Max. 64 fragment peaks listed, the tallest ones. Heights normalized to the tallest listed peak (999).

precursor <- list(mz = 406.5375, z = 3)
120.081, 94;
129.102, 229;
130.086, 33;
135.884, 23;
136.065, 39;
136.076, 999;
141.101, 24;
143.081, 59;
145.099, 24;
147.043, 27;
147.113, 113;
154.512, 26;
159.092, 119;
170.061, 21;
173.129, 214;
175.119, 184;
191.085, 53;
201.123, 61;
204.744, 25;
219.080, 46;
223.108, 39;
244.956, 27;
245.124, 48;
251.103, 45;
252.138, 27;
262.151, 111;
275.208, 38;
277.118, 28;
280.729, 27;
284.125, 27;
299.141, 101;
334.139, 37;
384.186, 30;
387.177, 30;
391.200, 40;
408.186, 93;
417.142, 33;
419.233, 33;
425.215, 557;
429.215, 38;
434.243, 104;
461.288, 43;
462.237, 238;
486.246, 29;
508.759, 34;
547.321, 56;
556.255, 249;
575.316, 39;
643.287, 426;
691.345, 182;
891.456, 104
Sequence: KFDAISMYSR - confident
Modifications: none; Monoisotopic mass: 1216.5910 Da; Share of listed intensity explained: 70%; Bonds covered: 7 of 9; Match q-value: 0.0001; Source protein: Translation initiation factor eIF2B subunit gamma (LOC113502516, A0A7E5WIE9); Taxon: Trichoplusia ni
Peak annotations: 120.081: immonium F; 136.076: immonium Y; 173.129: int. IS-CO; 175.119: y1; 191.085: int. SM-CO; 201.123: int. IS; 219.080: int. SM; 223.108: b4-NH3^2; 245.124: y2-NH3; 251.103: int. YS; 262.151: y2; 334.139: int. FDA; 391.200: b3; 408.186: y3-NH3; 425.215: y3; 434.243: a4; 462.237: b4; 547.321: a5; 556.255: y4; 575.316: b5; 643.287: y5

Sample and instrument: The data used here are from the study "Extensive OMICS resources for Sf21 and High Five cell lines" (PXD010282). The study covers Spodoptera frugiperda and Trichoplusia ni. The protease here was trypsin. These are deconvoluted peaks, so an ion of higher charge, the precursor included, can appear at its 1+ m/z.